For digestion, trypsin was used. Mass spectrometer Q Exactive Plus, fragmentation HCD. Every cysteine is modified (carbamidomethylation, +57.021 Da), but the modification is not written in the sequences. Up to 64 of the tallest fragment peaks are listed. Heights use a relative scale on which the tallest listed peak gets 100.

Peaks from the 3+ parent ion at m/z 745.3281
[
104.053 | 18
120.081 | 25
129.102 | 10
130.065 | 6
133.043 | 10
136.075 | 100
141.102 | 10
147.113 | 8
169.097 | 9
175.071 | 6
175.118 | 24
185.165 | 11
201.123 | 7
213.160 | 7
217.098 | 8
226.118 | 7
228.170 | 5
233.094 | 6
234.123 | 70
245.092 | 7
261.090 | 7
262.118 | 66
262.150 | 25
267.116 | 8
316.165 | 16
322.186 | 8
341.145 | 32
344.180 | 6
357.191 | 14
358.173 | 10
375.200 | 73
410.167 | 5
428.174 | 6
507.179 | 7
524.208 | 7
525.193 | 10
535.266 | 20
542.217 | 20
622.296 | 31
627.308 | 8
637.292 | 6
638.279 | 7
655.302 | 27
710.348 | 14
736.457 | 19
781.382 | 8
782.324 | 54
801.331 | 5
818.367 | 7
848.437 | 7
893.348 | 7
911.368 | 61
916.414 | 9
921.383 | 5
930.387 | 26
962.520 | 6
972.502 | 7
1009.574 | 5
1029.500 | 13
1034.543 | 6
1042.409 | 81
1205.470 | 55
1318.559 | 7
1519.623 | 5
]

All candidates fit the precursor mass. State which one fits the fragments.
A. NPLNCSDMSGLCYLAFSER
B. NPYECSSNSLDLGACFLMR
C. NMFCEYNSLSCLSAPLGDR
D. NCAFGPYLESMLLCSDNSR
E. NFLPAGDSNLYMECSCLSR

It is E, NFLPAGDSNLYMECSCLSR. How many b and y ions match? 3 for A, 1 for B, 2 for C, 2 for D and 15 for E.

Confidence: 0.99
Peak labels: 104.053 is immonium M, 120.081 is immonium F, 133.043 is immonium C(cam), 136.075 is immonium Y, 141.102 is internal PA-CO, 169.097 is internal PA, 175.118 is y1, 201.123 is internal LS, 226.118 is internal PAG, 233.094 is internal ME-CO, 234.123 is a2, 245.092 is b2-NH3, 261.090 is internal ME, 262.118 is b2, 262.150 is y2, 341.145 is internal PAGD, 357.191 is b3-H2O, 358.173 is b3-NH3, 375.200 is b3, 428.174 is internal PAGDS, 535.266 is y4, 542.217 is internal PAGDSN, 622.296 is y5, 782.324 is y6, 911.368 is y7, 916.414 is b9, 921.383 is y16-H2O²⁺, 930.387 is y16²⁺, 1029.500 is b10, 1042.409 is y8, 1205.470 is y9, 1318.559 is y10, 1519.623 is y12